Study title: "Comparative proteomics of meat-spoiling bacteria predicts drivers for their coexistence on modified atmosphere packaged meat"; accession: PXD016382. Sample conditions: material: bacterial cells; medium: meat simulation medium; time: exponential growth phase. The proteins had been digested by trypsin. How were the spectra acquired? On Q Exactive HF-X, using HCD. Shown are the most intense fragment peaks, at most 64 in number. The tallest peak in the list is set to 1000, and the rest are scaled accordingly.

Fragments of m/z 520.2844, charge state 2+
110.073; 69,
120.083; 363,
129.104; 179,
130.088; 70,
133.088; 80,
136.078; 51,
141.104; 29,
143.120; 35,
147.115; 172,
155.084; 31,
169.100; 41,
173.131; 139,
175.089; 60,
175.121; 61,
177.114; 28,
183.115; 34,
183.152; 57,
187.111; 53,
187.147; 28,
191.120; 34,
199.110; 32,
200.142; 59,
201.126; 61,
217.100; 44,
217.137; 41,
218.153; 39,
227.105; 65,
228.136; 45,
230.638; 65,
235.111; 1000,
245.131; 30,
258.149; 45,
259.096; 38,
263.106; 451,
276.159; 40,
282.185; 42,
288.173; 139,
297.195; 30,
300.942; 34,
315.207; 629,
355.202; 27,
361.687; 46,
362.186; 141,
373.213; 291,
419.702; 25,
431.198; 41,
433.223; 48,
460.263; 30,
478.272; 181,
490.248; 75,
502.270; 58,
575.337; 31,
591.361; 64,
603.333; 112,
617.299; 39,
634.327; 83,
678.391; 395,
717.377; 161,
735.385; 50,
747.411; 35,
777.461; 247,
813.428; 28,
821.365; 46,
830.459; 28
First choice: DFVSIYPAK [0.99]
Modifications: none
Formula: C50H74N10O14
Error: +15.0 ppm
Backbone bonds with an ion: 7 of 8
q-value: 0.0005
Organism: Leuconostoc gasicomitatum
Neutral mass: 1038.554 Da
Peak identities:
120.08  imm(F)
129.10  y1-H2O
130.09  y1-NH3
136.08  imm(Y)
141.10  internal PA-CO
147.12  y1
169.10  internal PA
187.11  internal VS
200.14  y2-H2O
201.13  y2-NH3
218.15  y2
235.11  a2
263.11  b2
297.20  y3-H2O
315.21  y3
431.20  b4-H2O
460.26  y4-H2O
478.27  y4
591.36  y5
678.39  y6
777.46  y7